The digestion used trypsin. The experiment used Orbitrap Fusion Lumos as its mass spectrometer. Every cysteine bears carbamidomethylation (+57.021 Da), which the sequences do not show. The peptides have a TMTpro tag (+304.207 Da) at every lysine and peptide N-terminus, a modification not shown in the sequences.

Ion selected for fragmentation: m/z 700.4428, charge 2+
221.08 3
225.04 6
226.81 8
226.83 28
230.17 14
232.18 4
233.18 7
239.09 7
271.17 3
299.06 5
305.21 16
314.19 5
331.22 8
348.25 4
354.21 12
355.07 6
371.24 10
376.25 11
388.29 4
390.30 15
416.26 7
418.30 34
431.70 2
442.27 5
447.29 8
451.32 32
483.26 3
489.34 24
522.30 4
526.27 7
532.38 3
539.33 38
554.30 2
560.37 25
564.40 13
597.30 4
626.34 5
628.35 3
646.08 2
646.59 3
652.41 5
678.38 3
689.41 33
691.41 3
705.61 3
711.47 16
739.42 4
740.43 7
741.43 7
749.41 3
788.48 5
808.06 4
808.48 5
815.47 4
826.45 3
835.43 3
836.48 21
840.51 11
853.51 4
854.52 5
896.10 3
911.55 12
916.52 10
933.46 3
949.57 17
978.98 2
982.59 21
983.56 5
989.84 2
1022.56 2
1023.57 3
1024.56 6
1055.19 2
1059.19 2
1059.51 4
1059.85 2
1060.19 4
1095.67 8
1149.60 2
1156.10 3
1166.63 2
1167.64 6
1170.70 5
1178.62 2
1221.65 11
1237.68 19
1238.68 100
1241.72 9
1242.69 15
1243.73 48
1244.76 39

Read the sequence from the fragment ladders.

Converting the precursor at m/z 700.4428 (2+) to neutral mass gives 1398.871 Da.

y-ion ladder, read starting at the C-terminus, from H2O plus a proton (19.018):
y1 451.32: +432.30 = K(+304.21)
y2 564.40: +113.08 = L/I
y3 711.47: +147.07 = F
y4 840.51: +129.04 = E
y5 911.55: +71.04 = A
y6 982.59: +71.04 = A
The last y ion falls 417.29 short of MH+, which corresponds to L/I with the terminal +304.21

b series, read from the N-terminus, starting from a proton (1.007):
b1 418.30: +417.29 = L/I with the terminal +304.21
b2 489.34: +71.04 = A
b3 560.37: +71.03 = A
b4 689.41: +129.04 = E
b5 836.48: +147.07 = F
b6 949.57: +113.09 = L/I
Subtract the last b ion from the whole peptide (MH+, less water): 432.30 = K(+304.21)

Sequence matched: LAAEFLK (theoretical mass 1398.873 Da). Telling L from I takes more than these masses.

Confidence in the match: 0.99
Annotation:
305.21 → intact tag
390.30 → a1
418.30 → b1
451.32 → y1
489.34 → b2
532.38 → a3
560.37 → b3
564.40 → y2
689.41 → b4
711.47 → y3
808.48 → a5
836.48 → b5
840.51 → y4
911.55 → y5
949.57 → b6
982.59 → y6